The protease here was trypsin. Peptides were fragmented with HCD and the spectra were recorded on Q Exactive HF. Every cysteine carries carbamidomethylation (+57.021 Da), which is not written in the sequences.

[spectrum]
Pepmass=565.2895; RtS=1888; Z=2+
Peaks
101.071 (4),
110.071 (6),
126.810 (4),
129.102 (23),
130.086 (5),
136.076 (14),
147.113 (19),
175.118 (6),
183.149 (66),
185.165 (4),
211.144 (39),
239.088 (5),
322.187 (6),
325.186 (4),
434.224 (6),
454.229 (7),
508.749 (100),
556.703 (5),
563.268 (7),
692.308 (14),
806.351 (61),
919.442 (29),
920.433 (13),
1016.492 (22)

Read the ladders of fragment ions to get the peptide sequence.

At charge 2+, a precursor m/z of 565.2895 gives a neutral mass of 1128.564 Da.

y ladder, starting at 19.018 for water plus a proton, read from the C-terminus:
y1 147.113: +128.095 = K
y ion 434.224: +287.111 = possibly T + W (order not shown)
y ion 563.268: +129.044 = E
y ion 692.308: +129.040 = E
y ion 806.351: +114.043 = N
y ion 919.442: +113.091 = L/I
y ion 1016.492: +97.050 = P
Beyond the last y ion, up to the whole peptide (MH+): 113.08 = L/I

What the steps support is LPLNEE(287.111 Da)K; they leave the rest open. L = Leu or Ile.

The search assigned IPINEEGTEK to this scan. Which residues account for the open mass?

GTE weighs 287.112, for the gap of 287.111.
Whole peptide: calculated 1128.566 Da, measured 1128.564.

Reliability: confident
Marked peaks: 129.102 [y1-H2O], 130.086 [y1-NH3], 147.113 [y1], 183.149 [a2], 211.144 [b2], 325.186 [int. PIN], 434.224 [y4], 454.229 [int. PINE], 508.749 [y9^2+], 563.268 [y5], 692.308 [y6], 806.351 [y7], 919.442 [y8], 1016.492 [y9]